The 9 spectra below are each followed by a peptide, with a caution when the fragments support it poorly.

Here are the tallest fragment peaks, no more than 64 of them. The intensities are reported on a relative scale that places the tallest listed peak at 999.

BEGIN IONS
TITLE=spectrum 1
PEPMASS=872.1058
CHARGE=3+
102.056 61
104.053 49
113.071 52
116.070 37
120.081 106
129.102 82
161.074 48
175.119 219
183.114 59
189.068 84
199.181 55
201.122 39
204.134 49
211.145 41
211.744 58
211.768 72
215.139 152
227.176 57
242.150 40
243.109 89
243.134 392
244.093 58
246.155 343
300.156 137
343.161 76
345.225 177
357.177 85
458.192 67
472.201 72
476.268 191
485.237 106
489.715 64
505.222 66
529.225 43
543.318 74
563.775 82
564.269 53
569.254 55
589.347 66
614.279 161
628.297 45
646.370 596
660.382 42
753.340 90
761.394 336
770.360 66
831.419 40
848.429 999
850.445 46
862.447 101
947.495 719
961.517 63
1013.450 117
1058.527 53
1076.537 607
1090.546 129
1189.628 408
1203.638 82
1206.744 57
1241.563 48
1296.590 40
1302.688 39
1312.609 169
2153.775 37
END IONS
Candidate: unidentified

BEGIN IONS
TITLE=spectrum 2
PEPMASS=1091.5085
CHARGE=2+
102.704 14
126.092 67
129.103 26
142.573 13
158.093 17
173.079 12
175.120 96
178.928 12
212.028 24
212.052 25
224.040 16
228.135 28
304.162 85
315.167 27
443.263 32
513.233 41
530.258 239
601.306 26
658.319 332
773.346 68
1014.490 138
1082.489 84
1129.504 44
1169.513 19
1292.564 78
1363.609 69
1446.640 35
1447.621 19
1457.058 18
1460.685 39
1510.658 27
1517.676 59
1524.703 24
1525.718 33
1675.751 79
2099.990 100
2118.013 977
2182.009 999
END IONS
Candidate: [Acetyl]-KSGKGTAM[Oxidation]AYDQIDGAPEER (50%) / KSGK[Acetyl]GTAM[Oxidation]AYDQIDGAPEER (20%) / K[Acetyl]SGKGTAM[Oxidation]AYDQIDGAPEER (15%)
Interpreted peaks (best match):
m/z 158.093: y(1)-NH3
m/z 175.120: y(1)
m/z 304.162: y(2)
m/z 315.167: b(3)
m/z 443.263: b(4)
m/z 513.233: y(4)-NH3
m/z 530.258: y(4)
m/z 658.319: y(6)
m/z 773.346: y(7)
m/z 1014.490: y(9)
m/z 1129.504: y(10)
m/z 1363.609: y(12)
m/z 1510.658: y(13)
m/z 1524.703: b(14)
m/z 1525.718: b(14)+i
m/z 1675.751: y(16)-CH4SO
m/z 2182.009: p

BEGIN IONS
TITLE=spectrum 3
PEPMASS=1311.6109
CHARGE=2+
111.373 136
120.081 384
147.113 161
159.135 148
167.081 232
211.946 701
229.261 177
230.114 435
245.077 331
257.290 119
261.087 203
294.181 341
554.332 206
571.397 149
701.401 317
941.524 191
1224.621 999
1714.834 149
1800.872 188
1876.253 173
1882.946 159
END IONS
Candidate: EMEDLGFSDFNLGPEPE[Methyl]FFLFK (35%)
Interpreted peaks:
m/z 120.081: Imm-F
m/z 147.113: y(1)
m/z 245.077: int. ED
m/z 261.087: b(2)
m/z 294.181: y(2)
m/z 554.332: y(4)
m/z 701.401: y(5)
m/z 941.524: y(7)
m/z 1224.621: y(10)
m/z 1800.872: y(15)

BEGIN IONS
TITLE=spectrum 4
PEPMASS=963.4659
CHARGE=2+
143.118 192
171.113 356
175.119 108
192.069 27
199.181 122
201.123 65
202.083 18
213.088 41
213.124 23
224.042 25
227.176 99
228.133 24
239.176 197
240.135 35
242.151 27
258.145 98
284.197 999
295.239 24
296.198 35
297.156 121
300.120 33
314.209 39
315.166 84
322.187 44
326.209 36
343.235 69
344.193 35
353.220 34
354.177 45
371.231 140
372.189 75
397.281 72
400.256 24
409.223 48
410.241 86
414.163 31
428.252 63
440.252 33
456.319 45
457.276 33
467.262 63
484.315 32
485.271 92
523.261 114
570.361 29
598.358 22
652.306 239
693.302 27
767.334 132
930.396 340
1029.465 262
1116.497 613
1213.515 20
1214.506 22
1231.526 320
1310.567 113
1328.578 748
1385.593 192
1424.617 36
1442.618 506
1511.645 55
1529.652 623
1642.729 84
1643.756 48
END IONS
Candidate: GIILSGGPN[Deamidated]SVYDENSFR (99%)
Molecular formula: C84H128N22O30
Interpreted peaks:
m/z 143.118: a(2)
m/z 171.113: b(2)
m/z 175.119: y(1)
m/z 199.181: int. II-CO
m/z 201.123: int. LS
m/z 202.083: int. NS
m/z 213.088: int. PN[Deamidated]
m/z 227.176: int. II
m/z 240.135: int. LSG-H2O
m/z 258.145: int. LSG
m/z 284.197: b(3)
m/z 296.198: int. ILS-H2O
m/z 300.120: int. PN[Deamidated]S
m/z 314.209: int. ILS
m/z 315.166: int. LSGG
m/z 322.187: y(2)
m/z 371.231: int. ILSG
m/z 397.281: b(4)
m/z 409.223: y(3)
m/z 456.319: a(5)
m/z 484.315: b(5)
m/z 523.261: y(4)
m/z 570.361: a(7)
m/z 598.358: b(7)
m/z 652.306: y(5)
m/z 693.302: y(12)²⁺
m/z 767.334: y(6)
m/z 930.396: y(7)
m/z 1029.465: y(8)
m/z 1116.497: y(9)
m/z 1213.515: y(10)-H2O
m/z 1214.506: y(10)-NH3
m/z 1231.526: y(10)
m/z 1310.567: y(11)-H2O
m/z 1328.578: y(11)
m/z 1385.593: y(12)
m/z 1424.617: y(13)-H2O
m/z 1442.618: y(13)
m/z 1511.645: y(14)-H2O
m/z 1529.652: y(14)
m/z 1642.729: y(15)

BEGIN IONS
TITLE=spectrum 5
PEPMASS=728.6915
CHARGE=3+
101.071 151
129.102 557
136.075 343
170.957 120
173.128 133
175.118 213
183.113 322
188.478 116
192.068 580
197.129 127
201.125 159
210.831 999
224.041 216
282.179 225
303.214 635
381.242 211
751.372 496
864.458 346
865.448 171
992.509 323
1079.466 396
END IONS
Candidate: unidentified

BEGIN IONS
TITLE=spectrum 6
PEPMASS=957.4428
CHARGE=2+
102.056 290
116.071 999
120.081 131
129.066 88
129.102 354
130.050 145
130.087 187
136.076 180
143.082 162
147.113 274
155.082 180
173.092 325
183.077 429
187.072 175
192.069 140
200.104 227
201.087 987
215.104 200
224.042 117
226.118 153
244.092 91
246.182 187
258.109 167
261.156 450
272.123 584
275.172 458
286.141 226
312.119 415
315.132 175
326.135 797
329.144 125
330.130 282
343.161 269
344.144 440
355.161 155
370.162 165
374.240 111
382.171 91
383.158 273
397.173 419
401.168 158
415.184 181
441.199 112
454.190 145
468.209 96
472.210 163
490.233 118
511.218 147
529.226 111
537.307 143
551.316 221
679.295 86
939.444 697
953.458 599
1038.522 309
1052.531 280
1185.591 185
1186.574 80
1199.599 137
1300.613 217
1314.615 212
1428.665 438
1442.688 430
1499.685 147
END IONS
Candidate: none found

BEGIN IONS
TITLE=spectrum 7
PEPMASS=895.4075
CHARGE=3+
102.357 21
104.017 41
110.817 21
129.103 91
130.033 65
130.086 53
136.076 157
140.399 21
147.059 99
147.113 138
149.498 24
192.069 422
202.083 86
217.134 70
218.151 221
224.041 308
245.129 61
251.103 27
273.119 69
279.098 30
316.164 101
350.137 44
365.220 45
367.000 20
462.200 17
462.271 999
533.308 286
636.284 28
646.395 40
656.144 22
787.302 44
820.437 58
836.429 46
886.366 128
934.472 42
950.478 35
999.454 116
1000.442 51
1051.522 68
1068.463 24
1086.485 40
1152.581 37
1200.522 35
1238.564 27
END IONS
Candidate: unidentified

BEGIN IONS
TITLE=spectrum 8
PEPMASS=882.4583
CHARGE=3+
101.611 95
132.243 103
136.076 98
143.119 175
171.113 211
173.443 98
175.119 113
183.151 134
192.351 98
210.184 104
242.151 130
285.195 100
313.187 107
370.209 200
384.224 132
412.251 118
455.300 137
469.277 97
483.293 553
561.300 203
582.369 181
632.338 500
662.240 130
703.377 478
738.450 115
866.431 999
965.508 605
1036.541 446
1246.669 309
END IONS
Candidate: AVAAGIVGVQVDGM[Oxidation]DPLAVYAATAE[Methyl]AR (80%)
Interpreted peaks:
m/z 136.076: Imm-Y
m/z 143.119: a(2)
m/z 171.113: b(2)
m/z 175.119: y(1)
m/z 242.151: b(3)
m/z 313.187: b(4)
m/z 370.209: b(5)
m/z 384.224: int. VGVQ
m/z 455.300: a(6)
m/z 483.293: b(6)
m/z 561.300: y(5)
m/z 582.369: b(7)
m/z 632.338: y(6)
m/z 703.377: y(7)
m/z 738.450: b(9)
m/z 866.431: y(8)
m/z 965.508: y(9)
m/z 1036.541: y(10)
m/z 1246.669: y(12)

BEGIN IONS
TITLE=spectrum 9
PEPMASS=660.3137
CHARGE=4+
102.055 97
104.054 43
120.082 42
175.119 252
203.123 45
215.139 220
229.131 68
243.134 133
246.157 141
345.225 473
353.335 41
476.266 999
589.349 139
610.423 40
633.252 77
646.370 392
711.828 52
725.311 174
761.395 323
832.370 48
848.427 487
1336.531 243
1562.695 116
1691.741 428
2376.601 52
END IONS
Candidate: IENQEGVDNIDAILEVSDGLMVAR + a calcium ion in place of two protons (+37.947 Da) (site open) (90%)
Interpreted peaks:
m/z 102.055: Imm-E
m/z 104.054: Imm-M
m/z 175.119: y(1)
m/z 215.139: a(2)
m/z 229.131: y(2)-NH3
m/z 243.134: b(2)
m/z 246.157: y(2)
m/z 345.225: y(3)
m/z 476.266: y(4)
m/z 589.349: y(5)
m/z 646.370: y(6)
m/z 761.395: y(7)
m/z 848.427: y(8)
m/z 1336.531: b(12)
m/z 1562.695: b(14)
m/z 1691.741: b(15)

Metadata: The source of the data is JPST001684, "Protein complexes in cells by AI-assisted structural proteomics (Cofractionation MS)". Sample species: Bacillus subtilis subsp. subtilis str. 168. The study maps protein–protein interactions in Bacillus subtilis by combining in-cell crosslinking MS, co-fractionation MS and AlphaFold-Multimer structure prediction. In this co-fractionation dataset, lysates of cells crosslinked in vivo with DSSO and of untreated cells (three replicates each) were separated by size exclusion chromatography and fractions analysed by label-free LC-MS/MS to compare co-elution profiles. Digestion enzyme: trypsin. MS/MS acquired on Q Exactive.